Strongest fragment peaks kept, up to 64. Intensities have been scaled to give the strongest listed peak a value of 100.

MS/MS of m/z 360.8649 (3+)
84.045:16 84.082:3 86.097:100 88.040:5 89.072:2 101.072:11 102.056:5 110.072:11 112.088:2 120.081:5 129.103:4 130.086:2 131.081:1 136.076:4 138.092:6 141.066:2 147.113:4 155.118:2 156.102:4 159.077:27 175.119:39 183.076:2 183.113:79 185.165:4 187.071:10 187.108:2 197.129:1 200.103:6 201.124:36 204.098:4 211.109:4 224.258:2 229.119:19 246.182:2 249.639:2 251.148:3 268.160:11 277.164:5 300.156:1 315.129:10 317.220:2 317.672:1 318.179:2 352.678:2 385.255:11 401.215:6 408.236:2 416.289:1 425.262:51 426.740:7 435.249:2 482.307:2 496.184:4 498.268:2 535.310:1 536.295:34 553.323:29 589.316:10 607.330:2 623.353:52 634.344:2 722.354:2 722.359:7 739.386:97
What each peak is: 84.045 (imm. E-H2O); 86.097 (imm. L/I); 88.040 (imm. D); 101.072 (imm. Q); 102.056 (a1); 110.072 (imm. H); 112.088 (imm. R-NH3); 159.077 (internal-DA-CO); 175.119 (y1); 187.071 (internal-DA); 200.103 (internal-AQ); 201.124 (a2); 211.109 (b2-H2O); 229.119 (b2); 277.164 (y4 2+); 300.156 (internal-IDA); 315.129 (internal-DAQ); 408.236 (y3-NH3); 425.262 (y3); 426.740 (y7 2+); 535.310 (y4-H2O); 536.295 (y4-NH3); 553.323 (y4); 607.330 (y5-NH3); 722.359 (y6-NH3); 739.386 (y6)
Top hit: EVIDAQLHR
ID confidence: very high
Other possibilities: nothing close
Mods: none | Molecular formula: C46H77N15O15 | Monoisotopic mass: 1079.5724 Da | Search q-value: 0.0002 | Protein match: Reticulon-like protein (SMACR_00989, A0A8S8ZN34) | Residues: 242-250 | Protein's organism: Sordaria macrospora | Observed mass: 1079.573 Da | Order taken from the database: E1-V2, D4-A5, L7-H8

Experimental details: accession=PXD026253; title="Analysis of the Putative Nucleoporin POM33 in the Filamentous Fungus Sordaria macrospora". Organism: Sordaria macrospora. Experimental condition: material: mycelium; medium: biomalt maize medium (BMM), liquid; time: 3 days growth; extract: anti-TagRFP-T pulldown, in-gel tryptic digest. Digestion of the proteins employed trypsin. Spectra were acquired on Q Exactive HF. These are deconvoluted peaks, so an ion of higher charge, the precursor included, can appear at its 1+ m/z.